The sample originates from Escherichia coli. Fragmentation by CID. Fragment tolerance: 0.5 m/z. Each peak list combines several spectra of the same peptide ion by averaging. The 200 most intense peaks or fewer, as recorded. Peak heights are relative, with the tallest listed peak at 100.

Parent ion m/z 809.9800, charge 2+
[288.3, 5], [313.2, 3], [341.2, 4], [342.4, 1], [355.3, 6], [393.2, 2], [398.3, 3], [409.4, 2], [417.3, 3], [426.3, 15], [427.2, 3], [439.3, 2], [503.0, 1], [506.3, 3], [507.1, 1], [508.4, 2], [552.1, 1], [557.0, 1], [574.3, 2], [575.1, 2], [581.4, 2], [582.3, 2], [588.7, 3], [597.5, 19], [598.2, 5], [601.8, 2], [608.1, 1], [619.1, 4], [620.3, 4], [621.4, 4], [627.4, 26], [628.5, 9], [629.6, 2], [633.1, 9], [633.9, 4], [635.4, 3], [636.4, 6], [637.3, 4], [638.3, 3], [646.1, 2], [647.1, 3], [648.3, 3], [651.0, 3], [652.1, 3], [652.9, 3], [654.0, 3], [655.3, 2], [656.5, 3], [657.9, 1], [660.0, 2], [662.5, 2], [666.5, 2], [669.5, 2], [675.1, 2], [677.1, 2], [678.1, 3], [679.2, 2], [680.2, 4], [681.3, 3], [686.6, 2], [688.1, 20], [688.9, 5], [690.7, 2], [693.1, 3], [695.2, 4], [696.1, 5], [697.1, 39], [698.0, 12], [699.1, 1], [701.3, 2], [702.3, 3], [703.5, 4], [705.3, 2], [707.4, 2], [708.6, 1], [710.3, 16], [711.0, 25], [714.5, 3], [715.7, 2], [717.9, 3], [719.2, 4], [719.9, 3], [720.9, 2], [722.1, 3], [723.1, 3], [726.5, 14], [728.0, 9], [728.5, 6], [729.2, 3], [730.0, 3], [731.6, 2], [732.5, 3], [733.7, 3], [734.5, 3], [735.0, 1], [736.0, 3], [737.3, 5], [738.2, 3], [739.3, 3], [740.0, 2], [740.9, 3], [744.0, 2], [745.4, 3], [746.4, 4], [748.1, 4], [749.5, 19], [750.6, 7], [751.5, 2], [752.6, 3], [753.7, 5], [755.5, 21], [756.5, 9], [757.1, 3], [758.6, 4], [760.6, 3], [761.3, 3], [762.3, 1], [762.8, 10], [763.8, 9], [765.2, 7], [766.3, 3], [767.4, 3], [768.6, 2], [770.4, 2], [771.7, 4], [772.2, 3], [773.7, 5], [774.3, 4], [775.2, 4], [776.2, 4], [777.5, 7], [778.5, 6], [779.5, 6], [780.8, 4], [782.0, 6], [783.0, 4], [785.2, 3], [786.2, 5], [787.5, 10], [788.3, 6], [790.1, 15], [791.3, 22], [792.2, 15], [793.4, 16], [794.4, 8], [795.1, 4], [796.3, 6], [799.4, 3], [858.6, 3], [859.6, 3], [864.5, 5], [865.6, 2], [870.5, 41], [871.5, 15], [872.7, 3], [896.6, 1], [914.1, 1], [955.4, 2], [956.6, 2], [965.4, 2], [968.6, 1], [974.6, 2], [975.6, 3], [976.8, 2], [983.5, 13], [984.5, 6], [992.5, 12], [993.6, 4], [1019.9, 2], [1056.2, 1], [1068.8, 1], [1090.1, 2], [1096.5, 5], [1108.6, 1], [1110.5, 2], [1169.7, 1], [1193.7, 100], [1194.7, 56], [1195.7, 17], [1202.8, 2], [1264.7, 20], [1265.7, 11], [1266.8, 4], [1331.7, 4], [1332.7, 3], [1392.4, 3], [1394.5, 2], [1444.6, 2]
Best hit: LLQAPLIDQPLELR (almost certain)
PTMs: none; Intensity explained: 47%; Bonds covered: 9 of 13; Source protein: Tyrosine recombinase XerD (xerD, P0A8P8); Location: 121-134; Organism: Escherichia coli; Order not fixed by the main ion series: P5-L6, P10-L11, L13-R14
Interpreted peaks:
- 288.3: y2
- 355.3: b3
- 398.3: a4
- 417.3: y3
- 426.3: b4
- 427.2: b4 isotope
- 506.3: b5-NH3
- 597.5: y10(2+)
- 627.4: y5
- 628.5: y5 isotope
- 633.1: y11(2+)
- 636.4: b6
- 688.1: y12-H2O(2+)
- 697.1: y12(2+)
- 732.5: b7-NH3
- 749.5: b7
- 750.6: b7 isotope
- 755.5: y6
- 756.5: y6 isotope
- 864.5: b8
- 865.6: b8 isotope
- 870.5: y7
- 871.5: y7 isotope
- 974.6: b9-H2O
- 975.6: b9-NH3
- 983.5: y8
- 984.5: y8 isotope
- 992.5: b9
- 993.6: b9 isotope
- 1193.7: y10
- 1194.7: y10 isotope
- 1202.8: b11
- 1264.7: y11
- 1265.7: y11 isotope
- 1331.7: b12
- 1332.7: b12 isotope